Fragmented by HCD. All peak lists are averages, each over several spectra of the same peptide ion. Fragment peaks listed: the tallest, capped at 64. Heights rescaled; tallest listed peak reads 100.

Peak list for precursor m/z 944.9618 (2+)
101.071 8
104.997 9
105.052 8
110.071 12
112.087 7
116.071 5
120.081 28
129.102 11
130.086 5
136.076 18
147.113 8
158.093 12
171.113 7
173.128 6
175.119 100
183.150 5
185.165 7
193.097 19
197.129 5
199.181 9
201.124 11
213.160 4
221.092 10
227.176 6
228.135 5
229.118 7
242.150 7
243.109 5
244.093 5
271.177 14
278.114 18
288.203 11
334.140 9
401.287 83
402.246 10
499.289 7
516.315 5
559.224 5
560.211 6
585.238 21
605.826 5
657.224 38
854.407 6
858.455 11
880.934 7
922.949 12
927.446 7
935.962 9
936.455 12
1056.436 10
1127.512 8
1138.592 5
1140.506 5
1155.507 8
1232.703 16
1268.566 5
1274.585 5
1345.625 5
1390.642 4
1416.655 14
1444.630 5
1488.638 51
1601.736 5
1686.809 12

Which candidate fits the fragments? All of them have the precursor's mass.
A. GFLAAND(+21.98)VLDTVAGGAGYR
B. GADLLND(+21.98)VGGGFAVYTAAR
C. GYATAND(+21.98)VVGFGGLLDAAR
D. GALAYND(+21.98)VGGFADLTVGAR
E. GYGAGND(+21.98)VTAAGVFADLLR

E, GYGAGND(+21.98)VTAAGVFADLLR. Matched b and y ions: 1 for A, 3 for B, 2 for C, 4 for D and 12 for E.

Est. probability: 0.99
Peak assignments: 112.087 imm R-NH3, 120.081 imm F, 136.076 imm Y, 158.093 y1-NH3, 173.128 internal VT-CO, 175.119 y1, 193.097 a2, 199.181 internal LL-CO, 201.124 internal VT, 221.092 b2, 227.176 internal LL, 228.135 internal AGV, 229.118 internal DL, 243.109 internal AGN, 271.177 y2-NH3, 278.114 b3, 288.203 y2, 334.140 internal FAD, 401.287 y3, 499.289 y4-NH3, 516.315 y4, 657.224 b7, 935.962 precursor-H2O++, 936.455 precursor-NH3++, 1056.436 b12, 1127.512 a13, 1155.507 b13, 1232.703 y12, 1488.638 b16, 1601.736 b17